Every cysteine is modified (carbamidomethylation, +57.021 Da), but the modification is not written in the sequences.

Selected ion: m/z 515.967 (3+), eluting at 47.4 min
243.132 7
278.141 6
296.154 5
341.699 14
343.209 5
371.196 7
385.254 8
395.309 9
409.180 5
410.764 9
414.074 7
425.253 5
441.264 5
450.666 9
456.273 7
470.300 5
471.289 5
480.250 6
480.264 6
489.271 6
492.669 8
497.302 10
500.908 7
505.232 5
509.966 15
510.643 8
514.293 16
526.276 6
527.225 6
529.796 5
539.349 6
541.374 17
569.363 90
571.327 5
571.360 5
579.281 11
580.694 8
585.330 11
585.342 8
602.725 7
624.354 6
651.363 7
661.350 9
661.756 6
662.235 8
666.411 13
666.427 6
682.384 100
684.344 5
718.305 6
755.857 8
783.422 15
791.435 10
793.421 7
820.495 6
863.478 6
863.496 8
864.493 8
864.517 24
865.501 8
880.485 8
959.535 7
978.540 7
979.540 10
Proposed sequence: KVELVPPTPAEIPR
How sure: 99%
Modified residues: none
Formula: C71H120N18O20
Matched intensity: 53%
Cleavages seen: 8 of 13
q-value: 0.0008
From protein: ATP synthase F(0) complex subunit g, mitochondrial (ATP5MG, O75964)
Termini: one end was not made by the enzyme
Order not shown by the fragments: K1-L4, I12-R14
Explained peaks:
int(EL)	243.13
y6^2	341.70
y3	385.25
b4	470.30
y9-H2O^2	480.26
y9^2	489.27
prec-H2O^3	509.97
y4	514.29
y10-H2O^2	529.80
b5	569.36
y5	585.33
y12-NH3^2	651.36
b6	666.41
y6	682.38
y7	783.42
y8-NH3	863.48
b8	864.52
y8	880.49
y9-H2O	959.54

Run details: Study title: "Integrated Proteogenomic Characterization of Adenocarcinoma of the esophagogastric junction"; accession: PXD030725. Sample origin: Homo sapiens. Recorded for this sample: material: esophagogastric junction tissue. The enzyme used for digestion was trypsin. Data acquired on autoflex.